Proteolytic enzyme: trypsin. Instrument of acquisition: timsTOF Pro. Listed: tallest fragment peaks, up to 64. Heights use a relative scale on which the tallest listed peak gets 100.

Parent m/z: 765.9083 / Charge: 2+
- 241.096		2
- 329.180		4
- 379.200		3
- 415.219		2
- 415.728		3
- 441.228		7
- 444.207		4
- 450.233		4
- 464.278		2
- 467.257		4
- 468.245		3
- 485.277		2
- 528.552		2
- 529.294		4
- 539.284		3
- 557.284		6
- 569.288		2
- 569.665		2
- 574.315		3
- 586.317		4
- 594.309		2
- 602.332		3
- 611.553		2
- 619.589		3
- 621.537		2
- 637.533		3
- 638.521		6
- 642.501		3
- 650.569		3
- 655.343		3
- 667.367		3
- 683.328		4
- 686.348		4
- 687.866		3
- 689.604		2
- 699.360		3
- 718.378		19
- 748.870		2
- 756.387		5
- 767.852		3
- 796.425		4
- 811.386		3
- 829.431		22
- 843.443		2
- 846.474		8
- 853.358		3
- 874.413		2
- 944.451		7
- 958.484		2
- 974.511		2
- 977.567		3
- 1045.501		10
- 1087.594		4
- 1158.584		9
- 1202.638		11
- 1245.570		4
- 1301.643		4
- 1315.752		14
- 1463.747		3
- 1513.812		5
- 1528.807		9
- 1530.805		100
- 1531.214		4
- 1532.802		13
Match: TNLDLQKPLETMK (prob. 0.99)
Modified residues: none
Mass error: -6.7 ppm
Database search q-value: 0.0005
Observed mass: 1529.802 Da
Order taken from the database: T1-L3, P8-E10, T11-K13
Ion assignments:
- 241.096		2 unassigned
- 329.180		4 b3
- 379.200		3 y3
- 415.219		2 unassigned
- 415.728		3 unassigned
- 441.228		7 unassigned
- 444.207		4 b4
- 450.233		4 unassigned
- 464.278		2 unassigned
- 467.257		4 unassigned
- 468.245		3 unassigned
- 485.277		2 unassigned
- 528.552		2 unassigned
- 529.294		4 a5
- 539.284		3 b5-18
- 557.284		6 b5
- 569.288		2 unassigned
- 569.665		2 unassigned
- 574.315		3 unassigned
- 586.317		4 unassigned
- 594.309		2 unassigned
- 602.332		3 unassigned
- 611.553		2 unassigned
- 619.589		3 unassigned
- 621.537		2 unassigned
- 637.533		3 unassigned
- 638.521		6 unassigned
- 642.501		3 unassigned
- 650.569		3 unassigned
- 655.343		3 unassigned
- 667.367		3 unassigned
- 683.328		4 unassigned
- 686.348		4 unassigned
- 687.866		3 unassigned
- 689.604		2 unassigned
- 699.360		3 unassigned
- 718.378		19 y6
- 748.870		2 unassigned
- 756.387		5 unassigned
- 767.852		3 unassigned
- 796.425		4 b7-17
- 811.386		3 unassigned
- 829.431		22 unassigned
- 843.443		2 unassigned
- 846.474		8 y7
- 853.358		3 unassigned
- 874.413		2 unassigned
- 944.451		7 unassigned
- 958.484		2 unassigned
- 974.511		2 unassigned
- 977.567		3 unassigned
- 1045.501		10 unassigned
- 1087.594		4 unassigned
- 1158.584		9 unassigned
- 1202.638		11 y10
- 1245.570		4 unassigned
- 1301.643		4 unassigned
- 1315.752		14 unassigned
- 1463.747		3 unassigned
- 1513.812		5 unassigned
- 1528.807		9 unassigned
- 1530.805		100 parent
- 1531.214		4 unassigned
- 1532.802		13 unassigned